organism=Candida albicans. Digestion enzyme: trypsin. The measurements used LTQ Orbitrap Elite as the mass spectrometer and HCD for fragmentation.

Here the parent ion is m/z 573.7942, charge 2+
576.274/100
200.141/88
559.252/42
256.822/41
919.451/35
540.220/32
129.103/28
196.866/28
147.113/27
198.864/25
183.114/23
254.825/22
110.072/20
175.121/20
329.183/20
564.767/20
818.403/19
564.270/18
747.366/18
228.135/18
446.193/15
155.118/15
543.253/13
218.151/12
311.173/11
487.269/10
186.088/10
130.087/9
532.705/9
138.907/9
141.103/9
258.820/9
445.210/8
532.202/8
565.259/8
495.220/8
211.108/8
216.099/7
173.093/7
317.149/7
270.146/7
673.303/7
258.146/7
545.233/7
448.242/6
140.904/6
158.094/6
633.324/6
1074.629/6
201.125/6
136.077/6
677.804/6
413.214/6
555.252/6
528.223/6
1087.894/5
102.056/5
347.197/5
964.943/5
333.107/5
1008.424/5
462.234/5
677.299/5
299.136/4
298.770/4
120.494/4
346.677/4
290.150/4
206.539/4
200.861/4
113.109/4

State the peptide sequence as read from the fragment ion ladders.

With a charge of 2+, the precursor at m/z 573.7942 amounts to 1145.574 Da as a neutral molecule.

y series, read from the C-terminus, beginning at water plus a proton (19.018):
y1 147.113: +128.095 = K
y2 218.151: +71.038 = A
y3 347.197: +129.046 = E
y4 448.242: +101.045 = T
y6 633.324: +185.082 = maybe A + N, or G + Q; order not shown
y7 747.366: +114.042 = N
y8 818.403: +71.037 = A
y9 919.451: +101.048 = T
Last y -> MH+ (whole peptide): 227.13 = maybe A + R, or L/I + N, or Q + V; order not shown

From a start of one proton (1.007), the b ions read from the N-terminal end:
b2 228.135: +227.128 = maybe A + R, or L/I + N, or Q + V; order not shown
b3 329.183: +101.048 = T

Partial sequence: {227.128}TAN{185.082}TEAK.

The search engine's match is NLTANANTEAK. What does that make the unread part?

NL weighs 227.127, for the gap of 227.128.
AN weighs 185.080, for the gap of 185.082.
Calculated mass 1145.568 Da; observed 1145.574 Da.

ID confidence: 0.99
Peak labels: y1 147.113 | y2 218.151 | y3 347.197 | y4 448.242 | y6 633.324 | y7 747.366 | y8 818.403 | y9 919.451 | b2 228.135 | b3 329.183 | y1-H2O 129.103 | y1-NH3 130.087 | y2-NH3 201.125 | b2-NH3 211.108 | b3-H2O 311.173 | a2 200.141 | E immonium 102.056